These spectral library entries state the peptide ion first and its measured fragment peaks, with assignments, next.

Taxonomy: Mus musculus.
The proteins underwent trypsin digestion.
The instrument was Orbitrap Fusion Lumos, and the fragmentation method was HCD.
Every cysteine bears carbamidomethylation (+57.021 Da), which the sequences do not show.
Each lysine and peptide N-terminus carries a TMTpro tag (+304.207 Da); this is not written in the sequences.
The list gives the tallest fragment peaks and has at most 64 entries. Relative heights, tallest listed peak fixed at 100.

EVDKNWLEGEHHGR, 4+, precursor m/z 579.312
110.0714 2 [immonium H]
159.0917 6 [immonium W]
167.0554 3
175.1186 1 [y1]
178.2590 1
230.1703 8
232.1410 1 [y2]
232.1771 1
239.0952 1
253.6328 1 [y4++]
299.0627 1
305.2146 6 [tag ion]
333.1894 2
346.6648 1 [y6++]
350.2155 1
355.0703 2
357.0673 2
359.0274 1
369.1995 3 [y3]
388.2883 6
418.9959 1
434.2566 2 [b1]
451.3201 8
458.7933 7
461.3041 1
475.0035 4
506.2573 3 [y4]
533.3260 1 [b2]
540.8318 4 [b4++]
544.3400 1
561.3685 43
562.3523 100
583.8578 1
597.3529 1
597.8530 14 [b5++]
605.3411 1
607.3455 1
648.3530 2 [b3]
676.8945 2
682.9040 1
690.8930 4 [b6++]
692.3227 5 [y6]
803.3556 1 [y7-H2O]
821.3656 8 [y7]
934.4487 3 [y8]
Match confidence: confident

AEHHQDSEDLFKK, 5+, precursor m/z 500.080
102.0546 7 [immonium E]
110.0713 19 [immonium H]
120.0807 82 [immonium F]
136.0755 5
175.1189 17
178.2616 41
206.0303 8
210.0249 6
229.1548 13
230.1701 11
266.1251 5 [internal HQ]
298.1912 5
305.2144 53 [tag ion]
323.2246 12
324.1798 5
326.1862 6
354.7007 5
376.2116 9
376.2516 8 [b1]
381.1510 6 [internal HQD]
388.2879 28
390.2094 11 [b4++]
398.7227 9
441.8138 13
442.3145 77 [y2++]
450.3167 5
451.3201 70 [y1]
451.8716 5 [b9+++]
454.2385 25 [b5++]
461.3061 9
465.2453 8
483.2711 7
505.2939 21 [b2]
511.7529 30 [b6++]
515.3448 6
515.8488 60 [y3++]
541.2704 5
546.2638 16 [b7-H2O++]
555.2676 13 [b7++]
572.3929 7 [y4++]
610.7845 8 [b8-H2O++]
614.3602 9 [a3]
619.7890 12 [b8++]
629.9047 5 [y5++]
642.3531 43 [b3]
647.3477 5
668.2979 17 [b9-H2O++]
676.8042 4
677.3033 100 [b9++]
677.3691 5
691.3965 6
712.2548 11
719.8488 6
723.4866 10
726.4977 10
727.5001 10
729.5042 11
733.8428 11 [b10++]
779.4109 11 [b4]
870.5557 6
872.5702 5
873.5684 9
876.5730 6
1197.4774 5
Match confidence: confident

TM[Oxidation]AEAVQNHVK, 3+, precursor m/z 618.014
102.0547 10 [immonium E]
110.0714 33 [immonium H]
136.0755 9
149.1286 9
149.1378 12
149.1476 28
149.1579 14
149.1673 10
175.1186 10
178.0536 27
178.2597 28
210.0257 39
211.0087 9
212.0213 11
230.1703 31
244.0934 22
305.2148 24 [tag ion]
323.2254 11
344.2281 13 [y3++]
347.2369 8
365.2268 8
365.7286 11
384.2227 10
388.2882 12
406.2631 22 [b1]
422.2006 10
424.2095 9
426.2141 8
451.3205 100 [y1]
455.2144 13
550.3885 57 [y2]
553.2993 8 [b2]
580.3650 9
591.0081 11
591.3413 29
596.6827 23 [precursor-CH4SO+++]
597.0159 46 [precursor-CH4SO+++ M+1]
600.0610 17
624.3367 9 [b3]
687.4472 18 [y3]
689.3808 12 [b4-CH4SO]
707.4214 11
753.3785 8 [b4]
760.4161 24 [b5-CH4SO]
801.4941 15 [y4]
808.9457 10
814.9514 9
816.4561 11
816.9557 14
817.9596 18
822.4155 10
824.4160 26 [b5]
830.4653 13
847.4527 8
848.4534 11
859.4854 13 [b6-CH4SO]
893.4513 28
912.5295 11 [y5-NH3]
923.4852 10 [b6]
992.5177 15
1075.5757 32
1077.5879 55
1079.5966 29
1165.5845 9 [b8]
Match confidence: confident

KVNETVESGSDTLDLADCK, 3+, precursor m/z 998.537
105.3479 4
107.0988 4
109.6194 4
116.0600 5
116.5823 6
119.6335 5
120.0807 14
136.0756 35
158.9639 8
170.2090 5
175.5828 7
178.2544 30
178.2641 100
184.0117 7
187.9983 7
189.7217 7
197.1279 8
201.1229 11 [internal TV]
204.9451 8
229.1178 12 [internal VE]
229.5044 6
230.1704 27
283.1440 27
300.8399 7
305.2150 25 [tag ion]
311.1405 11
323.2259 17
388.2892 8
396.2880 8
426.1654 9
451.3202 23 [y1]
455.2261 10
472.2512 13
540.3392 11 [b4++]
568.8577 8
585.3381 13
590.8611 44 [b5++]
611.3501 53 [y2]
626.3998 8
631.3939 11 [b6-H2O++]
640.3971 19 [b6++]
682.3115 8
704.9186 38 [b7++]
726.3806 27 [y3]
734.4445 9
737.5201 10 [b1]
797.4155 35 [y4]
820.4545 9 [b10++]
877.9739 26 [b11++]
910.5001 28 [y5]
919.9976 11
928.4972 13 [b12++]
988.5062 16
1025.5248 13 [y6]
1042.5542 19 [b14++]
1315.8822 9
1419.7544 9
Match confidence: confident

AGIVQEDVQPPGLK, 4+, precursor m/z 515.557
101.0709 10 [immonium Q]
107.9669 5
120.0809 4
149.1236 4
149.1297 5
149.1370 7
149.1430 12
149.1508 20
149.1577 6
149.1644 7
149.1965 4
155.0814 9 [internal PG]
158.9640 5
173.1286 7
178.2616 19
187.1079 8
187.1440 5
201.1237 6
228.1348 9 [internal VQ]
230.1704 8
243.9362 6
245.0773 4 [internal ED]
252.1347 7 [internal PPG]
258.1089 7 [internal QE]
305.2144 7 [tag ion]
330.1897 6
342.2148 9
355.1254 4 [internal QED-H2O]
356.1090 7
359.7427 23 [y4++]
373.1354 10 [internal QED]
376.2520 6 [b1]
388.2878 4
408.2692 75 [y5++]
427.1832 5
433.2732 43 [b2]
451.3203 56 [y1]
455.1782 5
472.2035 6 [internal VQED]
518.3632 26 [a3]
521.2866 4
545.3554 5
546.3575 100 [b3]
550.3887 8
564.4048 12 [y2]
621.4257 22 [y3]
645.4264 40 [b4]
659.3707 9
661.4159 5
668.3579 18
679.4294 6
715.3929 11
716.3947 23
717.4699 4
718.4789 35 [y4]
767.4269 19
773.4843 6 [b5]
815.5325 36 [y5]
829.4785 11
866.4966 4
872.3488 8
873.3516 12
930.5209 5
1017.5538 9 [b7]
Match confidence: confident

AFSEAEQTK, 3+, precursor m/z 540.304
101.0710 7 [immonium Q]
102.0550 26 [immonium E]
110.0713 5
120.0809 4 [immonium F]
140.0708 3
173.0922 7 [internal EA-CO]
178.2585 6
185.0922 5
194.6477 3
199.0713 8 [internal SE-H2O]
201.0869 14 [internal EA]
212.1029 3
213.0874 6
217.0818 4 [internal SE]
230.1702 10
240.0980 11 [internal EQ-H2O]
258.1086 3 [internal EQ]
267.6832 3 [y2-H2O++]
276.6879 5 [y2++]
296.6744 7
301.0589 4
305.2144 11 [tag ion]
305.6793 3
322.7063 5
323.1988 7
331.7118 14 [y3-H2O++]
348.2571 5 [a1]
361.1959 12
370.2010 3
376.2516 30 [b1]
378.7148 5
387.2282 3
388.2878 8
419.7218 4
423.2426 5
451.3202 70 [y1]
471.7702 3
495.3253 3 [a2]
508.3399 3
523.3205 37 [b2]
534.3576 5 [y2-H2O]
551.3663 3
552.3682 69 [y2]
562.3546 3
582.3563 3 [a3]
592.3420 26 [b3-H2O]
610.3525 33 [b3]
645.3898 7
662.4167 6 [y3-H2O]
663.4005 19 [y3-NH3]
680.4274 15 [y3]
711.4011 13 [a4]
719.3876 3
721.3849 10 [b4-H2O]
738.3926 4
739.3956 100 [b4]
774.4329 6
782.4402 6 [a5]
791.4608 4 [y4-H2O]
792.4191 3 [b5-H2O]
809.4661 3 [y4]
810.4322 46 [b5]
911.4803 5 [a6]
939.4753 22 [b6]
Match confidence: confident